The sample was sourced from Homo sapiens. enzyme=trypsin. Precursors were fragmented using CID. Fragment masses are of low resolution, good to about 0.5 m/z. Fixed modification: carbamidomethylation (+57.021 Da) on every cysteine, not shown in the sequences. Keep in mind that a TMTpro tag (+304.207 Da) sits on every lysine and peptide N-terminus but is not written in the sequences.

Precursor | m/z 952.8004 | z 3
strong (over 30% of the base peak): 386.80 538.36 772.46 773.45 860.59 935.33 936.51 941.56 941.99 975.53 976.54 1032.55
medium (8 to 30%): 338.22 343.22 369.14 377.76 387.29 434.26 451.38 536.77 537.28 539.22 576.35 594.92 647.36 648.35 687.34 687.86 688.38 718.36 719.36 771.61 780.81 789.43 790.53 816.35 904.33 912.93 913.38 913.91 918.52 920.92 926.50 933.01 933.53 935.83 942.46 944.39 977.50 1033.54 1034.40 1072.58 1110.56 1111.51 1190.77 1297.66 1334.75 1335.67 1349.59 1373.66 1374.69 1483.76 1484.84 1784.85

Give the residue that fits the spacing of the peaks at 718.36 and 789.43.
Spacing 71.07 -> alanine (A), residue mass 71.04.

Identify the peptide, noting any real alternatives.
EAAAAAADGPPAADGEDGQDPHSK (0.99)

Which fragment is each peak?
975.53 (b8) | 772.46 (y4) | 941.56 (y16^2) | 538.36 (y2) | 976.54 (b8 isotope) | 386.80 (y4^2) | 773.45 (y4 isotope) | 1032.55 (b9) | 860.59 (b7) | 718.36 (b5) | 789.43 (b6) | 1483.76 (b14) | 687.34 (y10^2) | 647.36 (b4) | 536.77 (y7^2) | 1484.84 (b14 isotope) | 1373.66 (y10) | 451.38 (y1) | 1784.85 (b17) | 1072.58 (y7) | 576.35 (b3) | 790.53 (b6 isotope) | 719.36 (b5 isotope) | 539.22 (y2 isotope) | 1297.66 (b12) | 648.35 (b4 isotope) | 1374.69 (y10 isotope) | 816.35 (y13^2) | 338.22 (y3^2) | 1033.54 (b9 isotope) | 434.26 (b1) | 780.81 (y12^2)

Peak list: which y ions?
y1, y2, y3, y4, y7, y10, y12, y13 and y16.

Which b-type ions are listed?
b1, b3, b4, b5, b6, b7, b8, b9, b12, b14 and b17.

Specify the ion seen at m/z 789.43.
The m/z 789.43 peak is b6, meaning the first 6 residues (EAAAAA), charge 1+.